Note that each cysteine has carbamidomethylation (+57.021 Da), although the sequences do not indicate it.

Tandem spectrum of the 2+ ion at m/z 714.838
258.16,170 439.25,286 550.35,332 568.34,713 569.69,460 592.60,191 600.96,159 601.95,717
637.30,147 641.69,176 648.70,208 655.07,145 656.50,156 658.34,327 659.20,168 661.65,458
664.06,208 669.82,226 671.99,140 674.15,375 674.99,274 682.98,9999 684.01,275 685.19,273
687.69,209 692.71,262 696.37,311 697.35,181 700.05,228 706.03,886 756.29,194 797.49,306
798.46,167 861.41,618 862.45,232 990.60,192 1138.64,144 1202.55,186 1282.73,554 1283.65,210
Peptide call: ILSEM(ox)RDQ(deam)YEK - near certain
PTMs: oxidation on M5 and deamidation on Q8 | Chemical formula: C60H97N15O23S | Share of listed intensity explained: 23% | Residues the ladder does not order: S3-D7, Y9-E10
Labelled peaks:
439.25  y3
550.35  y4-H2O
568.34  y4
601.95  y9++
658.34  y10++
706.03  p-H2O++
861.41  b7
862.45  b7 M+1
1282.73  b10
1283.65  b10 M+1

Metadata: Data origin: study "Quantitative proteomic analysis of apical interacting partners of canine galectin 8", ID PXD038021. Species: Canis lupus familiaris. Sample details: treatment: GST-galectin 8 pull-down; extract: apical biotinylation and two-step affinity purification. Proteins were digested with trypsin. Instrument: LTQ Orbitrap Elite (fragmentation by CID). The fragment scans are low resolution (about ±0.5 m/z).